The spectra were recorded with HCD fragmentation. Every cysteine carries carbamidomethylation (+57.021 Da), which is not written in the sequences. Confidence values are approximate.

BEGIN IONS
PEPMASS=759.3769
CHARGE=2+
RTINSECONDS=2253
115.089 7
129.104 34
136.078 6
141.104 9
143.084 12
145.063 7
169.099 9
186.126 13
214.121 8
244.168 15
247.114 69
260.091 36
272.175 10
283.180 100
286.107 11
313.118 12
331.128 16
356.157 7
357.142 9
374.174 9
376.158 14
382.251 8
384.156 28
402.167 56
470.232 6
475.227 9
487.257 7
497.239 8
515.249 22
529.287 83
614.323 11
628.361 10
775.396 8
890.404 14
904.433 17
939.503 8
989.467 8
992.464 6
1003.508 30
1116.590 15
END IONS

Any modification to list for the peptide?
Yes, oxidation on M9.

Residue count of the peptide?
It has 15 residues.

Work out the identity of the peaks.
y2 (247.114) | y5 (529.287) | y6 (628.361) | y7 (775.396) | y8 (904.433) | y9 (1003.508) | y10 (1116.590) | b2 (145.063) | b3 (260.091) | b4 (331.128) | b5 (402.167) | b6 (515.249) | b7 (614.323) | b9 (890.404) | b10 (989.467) | y9-CH4SO (939.503) | b4-H2O (313.118) | b5-H2O (384.156) | b6-H2O (497.239) | a5 (374.174) | a6 (487.257) | internal-AA-CO (115.089) | internal-AA (143.084) | internal-GK (186.126) | internal-PGK (283.180) | internal-VEM[Oxidation] (376.158) | internal-VPGK (382.251) | internal-VEM[Oxidation]V (475.227)

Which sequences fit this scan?
SGDAAIVEM[Oxidation]VPGKPM (firm)

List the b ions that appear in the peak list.
b2, b3, b4, b5, b6, b7, b9 and b10.

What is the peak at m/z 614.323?
m/z 614.323 represents b7, namely the first 7 residues (SGDAAIV), charge 1+.